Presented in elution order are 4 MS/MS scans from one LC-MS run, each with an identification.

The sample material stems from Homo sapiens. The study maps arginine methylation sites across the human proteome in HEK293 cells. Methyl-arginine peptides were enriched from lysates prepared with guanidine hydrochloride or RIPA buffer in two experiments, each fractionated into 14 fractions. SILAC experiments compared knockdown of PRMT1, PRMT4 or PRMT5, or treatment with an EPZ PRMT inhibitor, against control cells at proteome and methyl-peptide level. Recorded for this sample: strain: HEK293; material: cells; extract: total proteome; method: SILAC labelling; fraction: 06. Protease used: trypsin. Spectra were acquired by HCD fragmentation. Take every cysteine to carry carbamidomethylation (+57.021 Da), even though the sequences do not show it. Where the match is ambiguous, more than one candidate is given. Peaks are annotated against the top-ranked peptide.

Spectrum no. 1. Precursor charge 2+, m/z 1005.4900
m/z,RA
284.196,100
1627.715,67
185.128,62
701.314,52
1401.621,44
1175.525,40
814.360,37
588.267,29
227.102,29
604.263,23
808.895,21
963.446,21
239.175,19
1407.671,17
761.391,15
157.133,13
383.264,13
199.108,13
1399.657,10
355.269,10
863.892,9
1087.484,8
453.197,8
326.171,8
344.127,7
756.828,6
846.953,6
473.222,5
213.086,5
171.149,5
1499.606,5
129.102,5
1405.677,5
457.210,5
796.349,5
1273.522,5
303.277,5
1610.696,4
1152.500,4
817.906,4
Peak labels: 761.391 y6; 963.446 y8 +SD; 1175.525 y10 +PD; 588.267 y10(2+); 1401.621 y12 +PE; 701.314 y12(2+); 1627.715 y14 +PE; 814.360 y14(2+); 863.892 y15(2+) +V; 185.128 b2 +AL; 284.196 b3 +V; 383.264 b4 +V; 129.102 y1-H2O; 756.828 y13-H2O(2+); 1610.696 y14-NH3; 157.133 a2; 355.269 a4; 199.108 int. PE-CO; 213.086 int. PD; 227.102 int. PE; 326.171 int. VPE; 453.197 int. PEPE
Proposed sequence: ALVVPEPEPDSDSNQERK
Estimated confidence: very likely
Could also be: -
PTMs: none | Chemical formula: C84H136N24O33 | Calculated mass: 2008.9702 Da | Mass error: -2.3 ppm | Cleavages seen: 7 of 17 | Organism: Homo sapiens

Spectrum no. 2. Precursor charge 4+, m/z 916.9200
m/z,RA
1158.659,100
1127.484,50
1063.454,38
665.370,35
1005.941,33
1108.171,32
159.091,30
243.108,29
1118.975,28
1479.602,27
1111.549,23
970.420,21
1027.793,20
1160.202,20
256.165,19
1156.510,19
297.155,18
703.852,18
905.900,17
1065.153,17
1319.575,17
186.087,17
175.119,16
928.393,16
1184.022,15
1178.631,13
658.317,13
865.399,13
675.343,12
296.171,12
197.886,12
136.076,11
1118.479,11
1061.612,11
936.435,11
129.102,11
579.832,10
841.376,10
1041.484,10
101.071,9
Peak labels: 175.119 y1 +R; 865.399 y7; 936.435 y8 +A; 703.852 y13(2+); 841.376 y15(2+) +CD; 905.900 y16(2+) +E; 970.420 y17(2+) +E; 1005.941 y18(2+) +A; 1063.454 y19(2+) +D; 1127.484 y20(2+) +Q; 1184.022 y21(2+) +I; 1065.153 y27(3+); 1108.171 y28(3+) +E; 1160.202 y30(3+) +GV; 186.087 b2 +AN; 243.108 b3 +G; 1111.549 b10; 1118.479 y20-H2O(2+); 1118.975 y20-NH3(2+); 101.071 immonium Q; 159.091 immonium W
Proposed sequence: ANGVEINREQWIQDAEECDRAGSVATCQAVMR isolated at M+1
Estimated confidence: very likely
Could also be: -
PTMs: only the fixed ones | Chemical formula: C148H239N49O54S3 | Calculated mass: 3662.6624 Da | Cleavages seen: 16 of 31 | Organism: Homo sapiens
Probable co-eluting peptide: AAIVCYDLTDSSSFER/2 at m/z 917.42, with 256.165 b3; 928.393 y8; 1041.484 y9; 1156.510 y10; 1319.575 y11; 1479.602 y12

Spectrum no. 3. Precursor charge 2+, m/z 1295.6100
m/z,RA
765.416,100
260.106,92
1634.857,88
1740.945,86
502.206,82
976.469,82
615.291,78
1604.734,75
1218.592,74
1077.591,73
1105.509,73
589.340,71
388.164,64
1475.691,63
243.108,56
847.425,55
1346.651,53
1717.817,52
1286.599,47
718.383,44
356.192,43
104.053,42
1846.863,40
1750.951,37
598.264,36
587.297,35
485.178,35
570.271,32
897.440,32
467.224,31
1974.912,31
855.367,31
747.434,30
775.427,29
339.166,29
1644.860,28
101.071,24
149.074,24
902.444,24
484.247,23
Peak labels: 589.340 y5; 718.383 y6 +E; 847.425 y7 +E; 976.469 y8 +E; 1105.509 y9 +E; 1218.592 y10 +L; 1346.651 y11 +Q; 1475.691 y12 +E; 1604.734 y13 +E; 1717.817 y14 +L; 1846.863 y15 +E; 1974.912 y16 +Q; 260.106 b2 +MQ; 388.164 b3 +Q; 502.206 b4 +N; 615.291 b5 +I; 485.178 b4-NH3; 598.264 b5-NH3; 855.367 b7-NH3; 587.297 a5; 1286.599 prec-NH3(2+); 243.108 int. QN; 356.192 int. QNI; 484.247 int. QQNI; 101.071 immonium Q; 104.053 immonium M
Proposed sequence: MQQNIQELEEQLEEEESARQK isolated at M+1
Estimated confidence: very likely
Could also be: -
PTMs: none | Chemical formula: C105H173N31O43S | Calculated mass: 2588.2024 Da | Cleavages seen: 15 of 20 | Organism: Homo sapiens

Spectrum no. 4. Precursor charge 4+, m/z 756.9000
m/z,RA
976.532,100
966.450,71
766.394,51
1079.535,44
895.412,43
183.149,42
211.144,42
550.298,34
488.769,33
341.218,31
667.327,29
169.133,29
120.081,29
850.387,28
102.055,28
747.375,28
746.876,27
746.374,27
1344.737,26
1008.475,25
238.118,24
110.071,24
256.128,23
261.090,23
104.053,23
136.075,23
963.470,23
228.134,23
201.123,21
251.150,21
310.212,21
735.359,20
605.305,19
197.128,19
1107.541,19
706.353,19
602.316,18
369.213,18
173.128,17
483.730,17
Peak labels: 667.327 y5; 766.394 y6 +V; 976.532 y8 +PI; 488.769 y8(2+); 1344.737 y12; 251.150 b2 +HL; 550.298 b5 +EGL; 895.412 b8 +SEE; 966.450 b9 +A; 483.730 b9(2+); 1079.535 b10 +I; 173.128 int. LS-CO; 183.149 int. LP-CO; 201.123 int. LS; 211.144 int. LP; 228.134 int. LN; 238.118 int. PTG-H2O; 256.128 int. PTG; 261.090 int. ME; 310.212 int. PIV; 341.218 int. LNL; 369.213 int. LPTG; 602.316 int. PIVYE; 102.055 immonium E; 104.053 immonium M; 110.071 immonium H; 136.075 immonium Y
Proposed sequence: HLEGLSEEAIMELNLPTGIPIVYELDK isolated at M+1
Estimated confidence: very likely
Could also be: -
PTMs: none | Chemical formula: C136H219N31O44S | Calculated mass: 3022.5573 Da | Cleavages seen: 9 of 26 | Organism: Homo sapiens